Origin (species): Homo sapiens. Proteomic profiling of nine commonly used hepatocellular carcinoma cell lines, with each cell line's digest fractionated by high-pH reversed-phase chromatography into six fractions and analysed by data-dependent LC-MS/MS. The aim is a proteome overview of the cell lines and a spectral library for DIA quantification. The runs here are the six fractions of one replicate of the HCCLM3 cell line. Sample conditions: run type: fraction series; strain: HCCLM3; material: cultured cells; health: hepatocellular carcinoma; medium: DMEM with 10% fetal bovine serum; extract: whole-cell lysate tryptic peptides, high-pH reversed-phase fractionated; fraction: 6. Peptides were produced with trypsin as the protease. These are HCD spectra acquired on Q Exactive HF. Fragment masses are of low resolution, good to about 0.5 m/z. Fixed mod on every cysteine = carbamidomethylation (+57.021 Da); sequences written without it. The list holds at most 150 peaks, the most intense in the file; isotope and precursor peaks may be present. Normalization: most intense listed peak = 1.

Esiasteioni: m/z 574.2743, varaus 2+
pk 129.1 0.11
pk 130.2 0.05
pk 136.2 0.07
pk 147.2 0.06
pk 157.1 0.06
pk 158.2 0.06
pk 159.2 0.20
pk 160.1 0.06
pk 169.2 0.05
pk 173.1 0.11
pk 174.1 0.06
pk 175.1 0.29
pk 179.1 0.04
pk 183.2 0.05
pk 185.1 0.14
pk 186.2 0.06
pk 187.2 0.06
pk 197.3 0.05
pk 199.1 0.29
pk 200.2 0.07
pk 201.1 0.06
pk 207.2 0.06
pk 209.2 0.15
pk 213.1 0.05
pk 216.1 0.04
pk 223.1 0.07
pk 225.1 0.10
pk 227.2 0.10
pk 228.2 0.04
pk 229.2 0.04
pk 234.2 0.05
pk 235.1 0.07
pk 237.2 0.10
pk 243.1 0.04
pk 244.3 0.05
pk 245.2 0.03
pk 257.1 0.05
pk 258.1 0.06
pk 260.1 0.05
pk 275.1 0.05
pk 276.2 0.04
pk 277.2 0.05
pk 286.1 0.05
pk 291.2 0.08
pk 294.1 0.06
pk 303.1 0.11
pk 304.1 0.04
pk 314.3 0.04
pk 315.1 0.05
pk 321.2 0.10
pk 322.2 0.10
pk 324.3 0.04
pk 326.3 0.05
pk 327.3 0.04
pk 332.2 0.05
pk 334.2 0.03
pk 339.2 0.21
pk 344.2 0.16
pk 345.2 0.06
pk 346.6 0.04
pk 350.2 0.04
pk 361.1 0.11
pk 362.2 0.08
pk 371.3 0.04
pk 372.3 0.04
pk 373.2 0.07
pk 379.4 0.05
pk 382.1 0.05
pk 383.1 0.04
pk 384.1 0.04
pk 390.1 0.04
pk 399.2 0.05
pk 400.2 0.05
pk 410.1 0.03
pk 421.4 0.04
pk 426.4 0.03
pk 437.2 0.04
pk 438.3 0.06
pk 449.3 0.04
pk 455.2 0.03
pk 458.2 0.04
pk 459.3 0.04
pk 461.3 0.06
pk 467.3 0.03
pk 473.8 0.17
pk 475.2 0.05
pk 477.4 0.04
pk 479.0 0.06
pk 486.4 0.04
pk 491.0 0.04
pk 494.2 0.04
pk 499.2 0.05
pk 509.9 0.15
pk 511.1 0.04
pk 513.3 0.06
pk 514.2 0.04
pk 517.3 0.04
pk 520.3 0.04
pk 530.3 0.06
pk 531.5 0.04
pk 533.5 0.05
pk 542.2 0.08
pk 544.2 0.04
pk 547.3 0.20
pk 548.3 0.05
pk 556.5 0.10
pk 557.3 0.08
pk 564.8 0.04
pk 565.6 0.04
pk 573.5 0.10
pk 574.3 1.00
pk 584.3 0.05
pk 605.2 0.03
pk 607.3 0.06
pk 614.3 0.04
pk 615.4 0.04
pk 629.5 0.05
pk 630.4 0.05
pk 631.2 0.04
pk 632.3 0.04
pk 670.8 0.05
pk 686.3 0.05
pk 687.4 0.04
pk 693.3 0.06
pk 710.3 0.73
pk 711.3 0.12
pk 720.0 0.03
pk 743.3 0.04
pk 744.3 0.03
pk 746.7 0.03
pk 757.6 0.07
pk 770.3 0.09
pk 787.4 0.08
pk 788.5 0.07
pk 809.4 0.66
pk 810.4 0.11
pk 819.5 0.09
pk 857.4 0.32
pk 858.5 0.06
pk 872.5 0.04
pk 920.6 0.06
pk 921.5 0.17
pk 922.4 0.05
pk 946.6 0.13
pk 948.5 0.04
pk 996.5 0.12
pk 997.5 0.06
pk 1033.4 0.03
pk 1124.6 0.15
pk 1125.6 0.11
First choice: NSHVYWWR (99%)
Formula: C55H70N16O12; Precursor error: -1.6 ppm; Backbone bonds with an ion: 6 of 7; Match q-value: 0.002; Protein's organism: Homo sapiens; Observed mass: 1146.534 Da; Termini: one end was not made by the enzyme
Peak annotations: {"136.2": "imm Y", "157.1": "y1-H2O", "159.2": "imm W", "175.1": "y1", "185.1": "b2-NH3", "321.2": "b3-H2O", "339.2": "b3", "344.2": "y2-NH3", "361.1": "y2", "473.8": "y6(2+)", "547.3": "y3", "548.3": "y3 iso1", "584.3": "b5-NH3", "693.3": "y4-NH3", "710.3": "y4", "711.3": "y4 iso1", "770.3": "b6-NH3", "787.4": "b6", "809.4": "y5", "810.4": "y5 iso1", "946.6": "y6"}